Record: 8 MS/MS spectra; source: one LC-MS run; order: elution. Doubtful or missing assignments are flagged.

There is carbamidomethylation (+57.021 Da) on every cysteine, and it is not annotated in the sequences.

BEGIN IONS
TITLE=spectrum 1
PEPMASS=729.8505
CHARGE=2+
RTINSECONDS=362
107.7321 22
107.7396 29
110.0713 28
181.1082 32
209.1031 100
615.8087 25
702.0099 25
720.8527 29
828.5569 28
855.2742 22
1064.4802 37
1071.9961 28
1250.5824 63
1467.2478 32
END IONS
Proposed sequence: HASVSGESQAAASTR, probability 60%
Observed mass: 1457.686 Da
Peak annotations:
110.0713: H immonium
181.1082: a(2)
209.1031: b(2)
720.8527: parent-18^2
1064.4802: y(11)
1250.5824: y(13)

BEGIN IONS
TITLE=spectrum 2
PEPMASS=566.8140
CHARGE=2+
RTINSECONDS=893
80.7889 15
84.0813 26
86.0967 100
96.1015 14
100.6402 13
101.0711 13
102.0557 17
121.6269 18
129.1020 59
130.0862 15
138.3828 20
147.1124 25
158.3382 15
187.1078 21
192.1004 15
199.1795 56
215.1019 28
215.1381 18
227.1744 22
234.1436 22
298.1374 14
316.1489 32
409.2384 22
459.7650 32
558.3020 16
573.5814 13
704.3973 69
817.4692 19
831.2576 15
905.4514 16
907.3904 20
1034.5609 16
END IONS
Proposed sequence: VDTLGDKGLSK, probability 99%
Bond coverage: 5 of 10 | Protein: Pathogenesis associated protein Cap20 (ASPBRDRAFT_44872, A0A1L9UG54) | Observed mass: 1131.613 Da
Peak annotations:
84.0813: K-17 immonium
86.0967: L/I immonium
129.1020: y(1)-18
130.0862: y(1)-17
147.1124: y(1)
187.1078: a(2)
215.1019: b(2)
215.1381: internal TL
234.1436: y(2)
298.1374: b(3)-18
316.1489: b(3)
409.2384: y(8)^2
459.7650: y(9)^2
558.3020: parent-17^2
704.3973: y(7)
817.4692: y(8)

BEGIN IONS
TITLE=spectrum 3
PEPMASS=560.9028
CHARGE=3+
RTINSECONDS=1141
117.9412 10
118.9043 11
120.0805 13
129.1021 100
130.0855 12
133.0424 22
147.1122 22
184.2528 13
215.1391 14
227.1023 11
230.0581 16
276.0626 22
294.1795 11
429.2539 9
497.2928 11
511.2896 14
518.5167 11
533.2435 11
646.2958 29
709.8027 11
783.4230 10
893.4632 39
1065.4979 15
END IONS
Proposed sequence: CDNPECPRPTCFK, probability 90%
Bond coverage: 5 of 12 | Protein: Eukaryotic translation initiation factor 2 subunit gamma (ASPBRDRAFT_66284, A0A1L9UHY7) | Observed mass: 1679.687 Da
Peak annotations:
120.0805: F immonium
129.1021: y(1)-18
130.0855: y(1)-17
133.0424: a(1)
147.1122: y(1)
276.0626: b(2)
294.1795: y(2)
533.2435: y(8)^2
646.2958: y(10)^2
1065.4979: y(8)

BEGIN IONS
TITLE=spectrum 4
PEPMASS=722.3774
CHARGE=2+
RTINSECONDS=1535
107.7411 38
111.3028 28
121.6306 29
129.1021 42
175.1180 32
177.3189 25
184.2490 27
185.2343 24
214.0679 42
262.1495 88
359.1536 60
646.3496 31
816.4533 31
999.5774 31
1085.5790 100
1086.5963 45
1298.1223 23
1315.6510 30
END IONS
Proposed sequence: KDDPTAAVVVADSR, probability 90%
Bond coverage: 6 of 13 | Protein: phosphatidylserine decarboxylase (ASPBRDRAFT_46668, A0A1L9U9U3) | Observed mass: 1442.740 Da
Peak annotations:
175.1180: y(1)
262.1495: y(2)
359.1536: b(3)
646.3496: y(6)
816.4533: y(8)
1085.5790: y(11)
1315.6510: y(13)

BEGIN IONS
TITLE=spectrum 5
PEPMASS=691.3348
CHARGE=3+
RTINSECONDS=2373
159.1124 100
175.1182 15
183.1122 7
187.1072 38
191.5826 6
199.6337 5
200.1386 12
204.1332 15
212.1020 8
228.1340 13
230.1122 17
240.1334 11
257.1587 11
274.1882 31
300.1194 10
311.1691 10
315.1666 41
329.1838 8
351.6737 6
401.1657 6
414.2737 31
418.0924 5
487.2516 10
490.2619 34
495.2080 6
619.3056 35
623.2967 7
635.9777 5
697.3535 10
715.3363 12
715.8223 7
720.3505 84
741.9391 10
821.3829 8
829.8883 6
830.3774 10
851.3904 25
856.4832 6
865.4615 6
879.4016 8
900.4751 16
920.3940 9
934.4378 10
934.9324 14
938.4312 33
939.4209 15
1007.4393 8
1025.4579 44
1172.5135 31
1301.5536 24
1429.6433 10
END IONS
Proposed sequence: SVQVTQKEFSSMTESEVR, probability 99%
Bond coverage: 14 of 17 | Protein: Nephrocystin 3-like N-terminal domain-containing protein (ASPBRDRAFT_211648, A0A1L9U3L0) | Observed mass: 2070.983 Da
Peak annotations:
159.1124: a(2)
175.1182: y(1)
187.1072: b(2)
200.1386: internal VQ-28
212.1020: internal TQ-18
228.1340: internal VQ
230.1122: internal TQ
257.1587: y(2)-17
274.1882: y(2)
311.1691: internal QVT-18
315.1666: b(3)
329.1838: internal QVT
351.6737: y(6)-18^2
487.2516: internal TQKE
490.2619: y(4)
619.3056: y(5)
715.3363: y(12)^2
720.3505: y(6)
821.3829: y(14)-17^2
829.8883: y(14)^2
851.3904: y(7)
900.4751: b(8)
934.4378: y(16)-18^2
934.9324: y(16)-17^2
938.4312: y(8)
1007.4393: y(9)-18
1025.4579: y(9)
1172.5135: y(10)
1301.5536: y(11)
1429.6433: y(12)

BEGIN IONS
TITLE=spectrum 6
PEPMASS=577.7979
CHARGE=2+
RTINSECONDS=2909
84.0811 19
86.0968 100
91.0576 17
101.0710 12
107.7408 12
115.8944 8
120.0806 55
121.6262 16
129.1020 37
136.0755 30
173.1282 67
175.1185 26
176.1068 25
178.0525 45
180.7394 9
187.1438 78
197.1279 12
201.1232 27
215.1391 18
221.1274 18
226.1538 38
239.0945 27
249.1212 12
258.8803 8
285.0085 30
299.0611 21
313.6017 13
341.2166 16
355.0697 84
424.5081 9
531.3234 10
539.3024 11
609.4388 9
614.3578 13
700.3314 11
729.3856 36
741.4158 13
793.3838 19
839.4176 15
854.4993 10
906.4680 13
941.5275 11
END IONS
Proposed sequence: FTIDM[Oxidation]TALAR, probability 90%
Bond coverage: 4 of 9 | Protein: Clp R domain-containing protein (ASPBRDRAFT_442369, A0A1L9URA5) | Observed mass: 1153.581 Da
Peak annotations:
86.0968: L/I immonium
120.0806: F immonium
175.1185: y(1)
221.1274: a(2)
249.1212: b(2)
531.3234: y(5)
614.3578: y(6)-64
729.3856: y(7)-64
793.3838: y(7)
906.4680: y(8)

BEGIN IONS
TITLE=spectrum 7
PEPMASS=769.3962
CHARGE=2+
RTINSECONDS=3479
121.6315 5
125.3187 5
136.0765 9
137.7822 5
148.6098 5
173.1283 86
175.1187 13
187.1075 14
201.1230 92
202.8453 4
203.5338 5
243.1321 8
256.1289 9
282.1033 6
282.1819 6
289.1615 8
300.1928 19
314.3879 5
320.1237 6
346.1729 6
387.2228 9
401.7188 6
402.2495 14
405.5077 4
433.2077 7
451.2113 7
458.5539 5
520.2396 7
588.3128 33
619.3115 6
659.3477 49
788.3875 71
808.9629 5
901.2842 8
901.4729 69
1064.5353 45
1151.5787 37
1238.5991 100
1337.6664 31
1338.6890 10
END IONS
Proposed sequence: SIVSSYIEAGEINR, probability 99%
Bond coverage: 11 of 13 | Protein: Nephrocystin 3-like N-terminal domain-containing protein (ASPBRDRAFT_211648, A0A1L9U3L0) | Observed mass: 1536.778 Da
Peak annotations:
136.0765: Y immonium
173.1283: a(2)
175.1187: y(1)
187.1075: internal VS
201.1230: b(2)
243.1321: internal IE
282.1819: b(3)-18
289.1615: y(2)
300.1928: b(3)
387.2228: b(4)
402.2495: y(3)
588.3128: y(5)
619.3115: b(6)-18
659.3477: y(6)
788.3875: y(7)
901.4729: y(8)
1064.5353: y(9)
1238.5991: y(11)
1337.6664: y(12)

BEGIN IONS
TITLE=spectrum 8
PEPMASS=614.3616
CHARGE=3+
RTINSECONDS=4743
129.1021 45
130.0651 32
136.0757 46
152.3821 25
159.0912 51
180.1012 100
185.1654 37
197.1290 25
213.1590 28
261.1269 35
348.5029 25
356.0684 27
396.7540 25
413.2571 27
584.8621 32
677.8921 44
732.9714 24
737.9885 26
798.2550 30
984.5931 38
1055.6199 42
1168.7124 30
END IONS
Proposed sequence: LM[Oxidation]LLWLATADRPLLAK, probability 90%
Bond coverage: 5 of 15 | Protein: Nephrocystin 3-like N-terminal domain-containing protein (ASPBRDRAFT_666857, A0A1L9U2R5) | Observed mass: 1840.063 Da
Peak annotations:
129.1021: y(1)-18
159.0912: W immonium
197.1290: b(2)-64
261.1269: b(2)
413.2571: internal LLW
584.8621: y(11)^2
677.8921: y(12)^2
984.5931: y(9)
1055.6199: y(10)
1168.7124: y(11)

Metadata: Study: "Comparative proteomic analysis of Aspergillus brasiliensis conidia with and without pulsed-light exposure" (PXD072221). The sample is from Aspergillus brasiliensis CBS 101740. The proteins were cleaved with trypsin. Spectra from Q Exactive HF.